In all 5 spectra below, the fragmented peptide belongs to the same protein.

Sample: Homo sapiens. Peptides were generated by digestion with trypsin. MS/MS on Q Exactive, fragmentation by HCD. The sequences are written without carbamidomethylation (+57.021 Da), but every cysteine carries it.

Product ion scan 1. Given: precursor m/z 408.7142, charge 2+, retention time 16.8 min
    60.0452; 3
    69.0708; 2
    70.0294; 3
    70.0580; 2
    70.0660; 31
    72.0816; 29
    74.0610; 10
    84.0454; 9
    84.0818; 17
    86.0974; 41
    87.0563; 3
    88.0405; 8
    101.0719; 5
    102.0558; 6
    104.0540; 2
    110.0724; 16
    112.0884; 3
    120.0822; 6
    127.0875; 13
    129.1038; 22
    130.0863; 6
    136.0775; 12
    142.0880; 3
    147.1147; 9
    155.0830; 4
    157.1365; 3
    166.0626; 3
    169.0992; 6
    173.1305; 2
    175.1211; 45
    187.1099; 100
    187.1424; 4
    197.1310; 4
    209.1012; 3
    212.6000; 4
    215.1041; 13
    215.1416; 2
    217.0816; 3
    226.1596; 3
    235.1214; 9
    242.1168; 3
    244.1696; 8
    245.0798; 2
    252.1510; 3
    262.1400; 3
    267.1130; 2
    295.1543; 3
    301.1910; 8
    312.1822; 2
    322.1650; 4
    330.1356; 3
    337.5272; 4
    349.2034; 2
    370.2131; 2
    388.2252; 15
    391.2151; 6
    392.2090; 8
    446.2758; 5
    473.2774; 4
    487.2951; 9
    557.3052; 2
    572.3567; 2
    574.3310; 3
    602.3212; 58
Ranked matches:
* DVDVSGPK [99%]
Ions assigned:
187.1099,a2
602.3212,y6
70.0660,immonium P
72.0816,immonium V
129.1038,y1-H2O
84.0818,immonium K-NH3
388.2252,y4
127.0875,internal-GP-CO
215.1041,b2
487.2951,y5
147.1147,y1
244.1696,y2
301.1910,y3
88.0405,a1
130.0863,y1-NH3
155.0830,internal-GP
60.0452,immonium S
330.1356,b3
242.1168,internal-SGP
226.1596,y2-H2O
370.2131,y4-H2O

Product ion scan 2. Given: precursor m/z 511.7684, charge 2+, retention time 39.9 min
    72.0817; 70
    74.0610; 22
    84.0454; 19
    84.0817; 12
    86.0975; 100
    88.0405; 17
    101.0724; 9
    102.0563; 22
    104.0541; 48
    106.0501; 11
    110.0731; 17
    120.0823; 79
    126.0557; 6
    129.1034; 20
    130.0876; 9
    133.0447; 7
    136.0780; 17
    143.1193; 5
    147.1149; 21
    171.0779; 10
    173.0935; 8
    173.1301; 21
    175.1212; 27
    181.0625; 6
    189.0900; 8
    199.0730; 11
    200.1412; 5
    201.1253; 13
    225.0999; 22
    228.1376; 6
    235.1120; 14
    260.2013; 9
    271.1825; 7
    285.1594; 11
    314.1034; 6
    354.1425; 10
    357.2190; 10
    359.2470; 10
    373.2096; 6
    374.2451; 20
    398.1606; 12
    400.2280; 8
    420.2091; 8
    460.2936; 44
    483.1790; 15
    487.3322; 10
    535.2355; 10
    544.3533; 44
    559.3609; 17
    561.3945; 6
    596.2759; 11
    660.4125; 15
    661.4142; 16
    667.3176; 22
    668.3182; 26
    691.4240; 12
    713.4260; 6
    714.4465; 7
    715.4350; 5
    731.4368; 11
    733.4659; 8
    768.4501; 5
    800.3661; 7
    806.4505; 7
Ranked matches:
* ESDFGINLK [99%]
Ions assigned:
86.0975,immonium L/I
120.0823,immonium F
544.3533,y5
102.0563,a1
147.1149,y1
129.1034,y1-H2O
374.2451,y3
84.0454,immonium E-H2O
88.0405,immonium D
691.4240,y6
84.0817,immonium K-NH3
285.1594,internal-GIN
199.0730,b2-H2O
487.3322,y4
357.2190,y3-NH3
130.0876,y1-NH3
260.2013,y2
189.0900,a2
806.4505,y7
314.1034,b3-H2O

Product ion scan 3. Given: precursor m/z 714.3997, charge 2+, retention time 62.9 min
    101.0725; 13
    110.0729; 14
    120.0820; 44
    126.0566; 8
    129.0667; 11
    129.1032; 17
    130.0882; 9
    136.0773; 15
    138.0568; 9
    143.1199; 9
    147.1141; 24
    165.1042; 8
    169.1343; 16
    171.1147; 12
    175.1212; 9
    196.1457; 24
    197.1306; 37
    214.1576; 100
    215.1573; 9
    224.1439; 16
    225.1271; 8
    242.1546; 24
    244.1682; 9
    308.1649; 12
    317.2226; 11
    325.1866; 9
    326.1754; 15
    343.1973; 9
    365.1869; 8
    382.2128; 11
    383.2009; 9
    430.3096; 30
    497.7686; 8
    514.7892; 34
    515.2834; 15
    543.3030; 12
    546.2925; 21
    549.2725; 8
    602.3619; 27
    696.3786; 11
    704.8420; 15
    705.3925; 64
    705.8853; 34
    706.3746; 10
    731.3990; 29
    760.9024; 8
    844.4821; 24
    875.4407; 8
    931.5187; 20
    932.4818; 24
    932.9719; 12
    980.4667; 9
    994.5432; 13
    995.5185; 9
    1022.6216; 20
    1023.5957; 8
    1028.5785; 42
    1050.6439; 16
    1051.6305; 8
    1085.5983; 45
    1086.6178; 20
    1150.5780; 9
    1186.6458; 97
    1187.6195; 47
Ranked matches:
* QITGPSLEGDLGLK [99%]
Ions assigned:
214.1576,a2
1186.6458,y12
705.3925,parent-H2O²⁺
1085.5983,y11
1028.5785,y10
514.7892,y10²⁺
705.8853,parent-NH3²⁺
430.3096,y4
731.3990,y7
602.3619,y6
242.1546,b2
844.4821,y8
147.1141,y1
931.5187,y9
129.1032,y1-H2O
224.1439,b2-H2O
326.1754,b3-NH3
101.0725,a1
171.1147,internal-LG
543.3030,y11²⁺
317.2226,y3
382.2128,b4-H2O
1150.5780,b12-H2O
143.1199,internal-LG-CO
325.1866,b3-H2O
980.4667,b10-H2O
383.2009,b4-NH3
343.1973,b3
130.0882,y1-NH3
225.1271,b2-NH3

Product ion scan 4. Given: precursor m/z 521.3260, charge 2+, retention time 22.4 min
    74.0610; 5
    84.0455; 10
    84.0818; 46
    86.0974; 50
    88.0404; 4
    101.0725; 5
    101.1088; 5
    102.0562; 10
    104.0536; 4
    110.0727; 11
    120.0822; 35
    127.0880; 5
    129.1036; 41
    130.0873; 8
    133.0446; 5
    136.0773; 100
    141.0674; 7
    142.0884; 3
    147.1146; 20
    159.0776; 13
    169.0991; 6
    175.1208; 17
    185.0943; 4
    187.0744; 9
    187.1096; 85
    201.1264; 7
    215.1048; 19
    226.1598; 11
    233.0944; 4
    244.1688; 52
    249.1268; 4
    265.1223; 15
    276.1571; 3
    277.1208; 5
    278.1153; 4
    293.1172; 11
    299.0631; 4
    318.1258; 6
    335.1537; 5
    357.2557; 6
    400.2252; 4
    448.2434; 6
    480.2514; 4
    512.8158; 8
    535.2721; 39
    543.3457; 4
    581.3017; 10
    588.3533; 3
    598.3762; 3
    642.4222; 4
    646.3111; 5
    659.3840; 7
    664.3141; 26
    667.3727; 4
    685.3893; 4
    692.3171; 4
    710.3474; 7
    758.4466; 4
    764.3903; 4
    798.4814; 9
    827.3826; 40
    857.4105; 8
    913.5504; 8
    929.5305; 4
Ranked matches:
* KGDVVVSLPK [99%]
Ions assigned:
244.1688,y2
86.0974,immonium L/I
84.0818,immonium K-NH3
129.1036,y1-H2O
147.1146,y1
226.1598,y2-H2O
798.4814,b8
913.5504,y9
130.0873,y1-NH3
512.8158,parent-NH3²⁺
357.2557,y3
169.0991,b2-NH3
101.1088,a1
667.3727,b7-H2O
685.3893,b7
88.0404,immonium D
400.2252,b4
642.4222,y6
543.3457,y5

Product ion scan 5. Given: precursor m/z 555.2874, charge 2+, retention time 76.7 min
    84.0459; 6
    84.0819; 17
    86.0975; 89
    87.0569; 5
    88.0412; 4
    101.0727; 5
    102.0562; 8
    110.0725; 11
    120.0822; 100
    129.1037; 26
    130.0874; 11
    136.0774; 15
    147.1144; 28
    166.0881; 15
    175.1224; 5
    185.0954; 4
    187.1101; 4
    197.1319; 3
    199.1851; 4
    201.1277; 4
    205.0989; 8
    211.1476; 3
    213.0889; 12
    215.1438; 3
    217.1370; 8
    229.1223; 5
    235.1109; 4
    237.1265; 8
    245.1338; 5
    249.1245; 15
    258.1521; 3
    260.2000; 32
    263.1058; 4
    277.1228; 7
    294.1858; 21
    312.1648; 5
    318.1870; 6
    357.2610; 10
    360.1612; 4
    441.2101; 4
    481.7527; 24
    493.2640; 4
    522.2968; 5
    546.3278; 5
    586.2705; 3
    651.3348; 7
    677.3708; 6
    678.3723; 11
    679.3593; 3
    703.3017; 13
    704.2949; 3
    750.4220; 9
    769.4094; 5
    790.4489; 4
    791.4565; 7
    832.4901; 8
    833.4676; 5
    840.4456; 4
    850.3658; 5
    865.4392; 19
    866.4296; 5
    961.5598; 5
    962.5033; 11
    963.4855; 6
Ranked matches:
* FPDVEFDIK [99%]
Ions assigned:
120.0822,immonium F
86.0975,immonium L/I
260.2000,y2
147.1144,y1
129.1037,y1-H2O
481.7527,y8²⁺
865.4392,y7
84.0819,immonium K-NH3
249.1245,internal-EF-CO
703.3017,internal-PDVEFD
213.0889,internal-PD
962.5033,y8
130.0874,y1-NH3
750.4220,y6
102.0562,immonium E
217.1370,a2
651.3348,y5
277.1228,internal-EF
84.0459,immonium E-H2O
522.2968,y4
229.1223,internal-VE
245.1338,b2
850.3658,b7
263.1058,internal-FD
360.1612,b3
441.2101,b4-H2O
185.0954,internal-PD-CO
88.0412,immonium D
201.1277,internal-VE-CO
235.1109,internal-FD-CO

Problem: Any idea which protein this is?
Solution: Neuroblast differentiation-associated protein AHNAK (AHNAK, Q09666).